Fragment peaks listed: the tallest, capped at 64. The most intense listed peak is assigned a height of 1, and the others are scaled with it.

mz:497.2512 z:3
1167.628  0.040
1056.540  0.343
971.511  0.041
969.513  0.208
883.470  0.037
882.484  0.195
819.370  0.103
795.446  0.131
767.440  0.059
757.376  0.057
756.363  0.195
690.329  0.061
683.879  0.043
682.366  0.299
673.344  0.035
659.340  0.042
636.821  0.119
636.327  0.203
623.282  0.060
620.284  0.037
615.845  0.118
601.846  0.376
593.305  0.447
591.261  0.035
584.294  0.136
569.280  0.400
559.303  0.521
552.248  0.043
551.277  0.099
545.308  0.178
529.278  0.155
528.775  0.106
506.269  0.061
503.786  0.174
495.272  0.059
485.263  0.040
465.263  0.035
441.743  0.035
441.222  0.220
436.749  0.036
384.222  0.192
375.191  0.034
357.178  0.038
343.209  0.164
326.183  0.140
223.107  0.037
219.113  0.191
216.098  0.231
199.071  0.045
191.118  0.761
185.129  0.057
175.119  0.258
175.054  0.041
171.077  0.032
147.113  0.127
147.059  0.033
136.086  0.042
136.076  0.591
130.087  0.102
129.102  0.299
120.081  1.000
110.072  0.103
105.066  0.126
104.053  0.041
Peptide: AFSQSSSLIQHER
Conf.: 0.70
Competing matches: AFSQSSSLIQHQ(deam)R - 0.20
Peaks accounted for, taking the likeliest candidate: 110.072 = imm. H; 120.081 = imm. F; 175.119 = y1; 191.118 = a2; 216.098 = int SQ; 219.113 = b2; 441.222 = y3; 441.743 = y7^2+; 485.263 = y8^2+; 528.775 = y9^2+; 551.277 = y4-H2O; 552.248 = y4-NH3; 569.280 = y4; 584.294 = y10-NH3^2+; 636.327 = y11^2+; 682.366 = y5; 795.446 = y6; 882.484 = y7; 969.513 = y8; 1056.540 = y9

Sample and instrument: Source organism: Homo sapiens. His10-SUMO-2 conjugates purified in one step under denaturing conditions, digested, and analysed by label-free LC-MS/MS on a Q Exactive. Conditions of this sample: strain: U2OS; treatment: hydroxyurea; time: 2 h; extract: His10-SUMO-2 conjugate purification (denaturing). For digestion, trypsin was used. Fragmentation was done with HCD.